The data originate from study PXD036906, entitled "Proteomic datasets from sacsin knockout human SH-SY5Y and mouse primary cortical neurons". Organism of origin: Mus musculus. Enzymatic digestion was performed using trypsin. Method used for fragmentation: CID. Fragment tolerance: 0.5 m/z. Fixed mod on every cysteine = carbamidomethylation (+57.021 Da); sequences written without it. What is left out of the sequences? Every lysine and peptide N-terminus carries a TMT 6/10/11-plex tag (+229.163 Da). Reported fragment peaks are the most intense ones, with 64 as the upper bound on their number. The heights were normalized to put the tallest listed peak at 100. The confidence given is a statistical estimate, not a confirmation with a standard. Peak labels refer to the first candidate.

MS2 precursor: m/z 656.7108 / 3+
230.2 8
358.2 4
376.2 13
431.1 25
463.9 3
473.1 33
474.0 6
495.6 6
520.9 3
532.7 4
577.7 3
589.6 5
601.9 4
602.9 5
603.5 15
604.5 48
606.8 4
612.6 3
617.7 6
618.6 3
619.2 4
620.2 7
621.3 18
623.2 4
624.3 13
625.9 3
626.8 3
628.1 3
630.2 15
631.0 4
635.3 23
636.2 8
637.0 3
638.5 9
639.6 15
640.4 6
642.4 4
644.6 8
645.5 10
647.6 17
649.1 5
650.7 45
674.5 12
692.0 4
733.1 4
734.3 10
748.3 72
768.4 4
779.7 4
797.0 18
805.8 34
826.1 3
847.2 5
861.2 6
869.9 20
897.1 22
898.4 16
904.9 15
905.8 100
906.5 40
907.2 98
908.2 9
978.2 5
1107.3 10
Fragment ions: [(376.2, "y1+"), (431.1, "y3++"), (617.7, "y6++"), (748.3, "y8++"), (805.8, "y9++"), (473.1, "b2+"), (620.2, "b3+"), (734.3, "b4+"), (847.2, "b5+"), (1107.3, "b7+"), (797.0, "b9++ or y9-H2O++"), (650.7, "precursor-H2O+++"), (474.0, "b2+ M+1")]
Top hit: QDFNLMEQKK
Estimated confidence: near certain
Formula: C79[13C]12H149N18[15N]3O24S
Error: -0.7 ppm
Protein match: Beta-adducin (Add2, Q9QYB8)
Position in protein: 43-52
Organism: Mus musculus
Measured neutral mass: 1967.111 Da
Order not fixed by the main ion series: M6-E7, Q8-K9